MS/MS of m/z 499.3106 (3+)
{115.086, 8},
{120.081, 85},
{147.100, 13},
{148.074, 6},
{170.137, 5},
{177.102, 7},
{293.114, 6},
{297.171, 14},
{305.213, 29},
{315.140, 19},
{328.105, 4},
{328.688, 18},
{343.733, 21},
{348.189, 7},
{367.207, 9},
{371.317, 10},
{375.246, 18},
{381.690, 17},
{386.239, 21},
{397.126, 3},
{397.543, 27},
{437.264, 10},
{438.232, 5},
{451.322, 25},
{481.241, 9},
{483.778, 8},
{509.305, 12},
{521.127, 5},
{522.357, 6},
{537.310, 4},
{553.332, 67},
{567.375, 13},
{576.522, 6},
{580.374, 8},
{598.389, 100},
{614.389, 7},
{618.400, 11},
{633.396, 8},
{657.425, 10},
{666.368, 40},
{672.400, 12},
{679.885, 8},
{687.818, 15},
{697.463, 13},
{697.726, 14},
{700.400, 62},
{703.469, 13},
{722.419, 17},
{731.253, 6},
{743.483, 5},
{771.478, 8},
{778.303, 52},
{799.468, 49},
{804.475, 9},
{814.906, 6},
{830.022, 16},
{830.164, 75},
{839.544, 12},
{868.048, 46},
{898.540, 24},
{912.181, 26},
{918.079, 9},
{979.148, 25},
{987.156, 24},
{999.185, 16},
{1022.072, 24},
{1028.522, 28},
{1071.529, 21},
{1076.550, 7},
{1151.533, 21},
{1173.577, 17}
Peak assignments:
immonium F	120.081
whole tag	305.213
y1	451.322
b2	553.332
y2	598.389
a3	672.400
y3	697.463
b3	700.400
a4	771.478
b4	799.468
b5	898.540
Best candidate: [TMTpro]-FTFVVFK[TMTpro]
Assignment confidence: strong
PTMs: a TMTpro tag on the N-terminus and a TMTpro tag on K7 | Formula: C63[13C]14H116N10[15N]4O15 | Theoretical neutral mass: 1494.9096 Da | Precursor error: +0.3 ppm | Backbone bonds with an ion: 5 of 6 | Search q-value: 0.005 | Measured neutral mass: 1494.910 Da

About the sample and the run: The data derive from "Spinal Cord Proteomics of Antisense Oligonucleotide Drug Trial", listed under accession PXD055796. The sample was taken from Homo sapiens. The sample: run type: fraction series; material: spinal cord tissue; extract: high-pH reversed-phase peptide fraction; fraction: 58. Protein digestion was performed with trypsin. Setup: Orbitrap Astral, HCD.